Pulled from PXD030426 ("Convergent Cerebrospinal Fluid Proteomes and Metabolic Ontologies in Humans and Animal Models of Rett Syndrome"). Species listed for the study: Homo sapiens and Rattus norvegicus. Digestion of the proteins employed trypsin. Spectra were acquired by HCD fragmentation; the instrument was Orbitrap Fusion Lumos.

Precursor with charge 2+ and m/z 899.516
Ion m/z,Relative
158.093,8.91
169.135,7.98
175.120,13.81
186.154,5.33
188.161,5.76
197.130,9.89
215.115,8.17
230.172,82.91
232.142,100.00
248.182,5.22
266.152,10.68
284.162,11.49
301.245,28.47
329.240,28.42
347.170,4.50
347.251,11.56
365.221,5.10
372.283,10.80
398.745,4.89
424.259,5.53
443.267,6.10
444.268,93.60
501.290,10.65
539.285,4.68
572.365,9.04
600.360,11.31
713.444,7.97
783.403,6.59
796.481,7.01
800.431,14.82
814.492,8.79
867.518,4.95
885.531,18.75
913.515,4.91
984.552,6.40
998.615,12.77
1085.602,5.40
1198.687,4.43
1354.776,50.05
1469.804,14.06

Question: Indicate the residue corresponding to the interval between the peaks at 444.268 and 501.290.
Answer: Gap: 57.022 | Match: glycine (G) | Residue mass: 57.021

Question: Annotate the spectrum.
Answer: y1 +R (175.120); y2 +G (232.142); y3 +D (347.170); y8 (800.431); y9 +L (913.515); y10 +A (984.552); y11 +T (1085.602); y12 +L (1198.687); y14 +GV (1354.776); y15 +N[Deamidated] (1469.804); b1 +[TMT6plex]-V (329.240); b2 +N[Deamidated] (444.268); b3 +G (501.290); b4 +V (600.360); b5 +L (713.444); b6 +T (814.492); b7 +A (885.531); b8 +L (998.615); y1-NH3 (158.093); y2-NH3 (215.115); y8-NH3 (783.403); b6-H2O (796.481); b7-H2O (867.518); a1 (301.245); a4 (572.365); int PV-CO (169.135); int PV (197.130); int PVS-H2O (266.152); int PVS (284.162); tag ion (230.172)

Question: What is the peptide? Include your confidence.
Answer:
#1 [TMT6plex]-VN[Deamidated]GVLTALPVSVADGR, probability 0.99

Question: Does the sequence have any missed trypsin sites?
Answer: No site was missed.

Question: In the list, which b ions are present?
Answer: b1, b2, b3, b4, b5, b6, b7 and b8.

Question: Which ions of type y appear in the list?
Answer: y1, y2, y3, y8, y9, y10, y11, y12, y14 and y15.